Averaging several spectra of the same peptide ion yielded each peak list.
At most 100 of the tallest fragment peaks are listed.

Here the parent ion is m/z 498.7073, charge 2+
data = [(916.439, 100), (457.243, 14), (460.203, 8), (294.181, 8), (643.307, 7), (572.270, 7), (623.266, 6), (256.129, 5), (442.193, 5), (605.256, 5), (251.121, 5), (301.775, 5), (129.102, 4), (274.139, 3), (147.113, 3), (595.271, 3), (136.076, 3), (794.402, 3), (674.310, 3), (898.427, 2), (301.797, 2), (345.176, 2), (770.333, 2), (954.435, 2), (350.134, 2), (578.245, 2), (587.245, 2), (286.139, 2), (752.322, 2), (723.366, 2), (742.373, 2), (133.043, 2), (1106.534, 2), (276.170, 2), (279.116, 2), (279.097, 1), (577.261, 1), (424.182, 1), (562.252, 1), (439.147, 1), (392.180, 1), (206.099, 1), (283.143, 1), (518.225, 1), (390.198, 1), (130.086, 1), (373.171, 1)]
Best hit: S[Phospho]SVADYFK (confidence 0.50); or SS[Phospho]VADYFK (confidence 0.50)
Interpreted peaks for the leading candidate:
y1-H2O	129.102
y1-NH3	130.086
Imm-Y	136.076
y1	147.113
b3-H3PO4	256.129
y2-H2O	276.170
int. VAD	286.139
y2	294.181
int. ADY	350.134
int. SVAD	373.171
b5-H3PO4	442.193
y3	457.243
y4	572.270
b6-H3PO4	605.256
y5	643.307
y6	742.373
b7-H3PO4	752.322

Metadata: Material from Escherichia coli was analysed. Fragmentation by HCD.